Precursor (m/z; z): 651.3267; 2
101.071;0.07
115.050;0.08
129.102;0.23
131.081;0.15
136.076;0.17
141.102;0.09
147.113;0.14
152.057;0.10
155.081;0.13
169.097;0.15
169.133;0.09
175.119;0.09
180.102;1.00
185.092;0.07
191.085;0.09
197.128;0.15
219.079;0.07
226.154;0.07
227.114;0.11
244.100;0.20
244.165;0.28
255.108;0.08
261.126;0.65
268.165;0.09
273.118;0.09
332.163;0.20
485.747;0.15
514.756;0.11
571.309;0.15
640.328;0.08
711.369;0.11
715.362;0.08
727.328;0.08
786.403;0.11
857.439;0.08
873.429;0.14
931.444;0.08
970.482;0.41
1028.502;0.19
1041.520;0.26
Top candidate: LM(+15.99)APSAGSPTEPK - high, 99%
Intensity explained: 48%
Species: Phaeocystis antarctica
Stretches of unproven order: L1-M2, G7-S8, P9-E11
Annotated peaks: [(261.126, "b2"), (970.482, "y10"), (244.165, "y2"), (1041.520, "y11"), (129.102, "y1-H2O"), (332.163, "b3"), (571.309, "y5"), (485.747, "y10²⁺"), (197.128, "b2-CH4SO"), (873.429, "y9"), (147.113, "y1"), (786.403, "y8"), (268.165, "b3-CH4SO"), (715.362, "y7"), (640.328, "y6-H2O"), (226.154, "y2-H2O")]

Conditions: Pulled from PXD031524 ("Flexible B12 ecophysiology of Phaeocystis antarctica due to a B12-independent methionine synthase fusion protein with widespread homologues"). Sample: Phaeocystis antarctica. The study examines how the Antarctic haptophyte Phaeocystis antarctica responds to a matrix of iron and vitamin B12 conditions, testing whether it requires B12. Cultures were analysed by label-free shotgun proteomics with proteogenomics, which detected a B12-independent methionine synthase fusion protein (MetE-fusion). The enzyme used for digestion was trypsin. Mass spectrometer used: Q Exactive.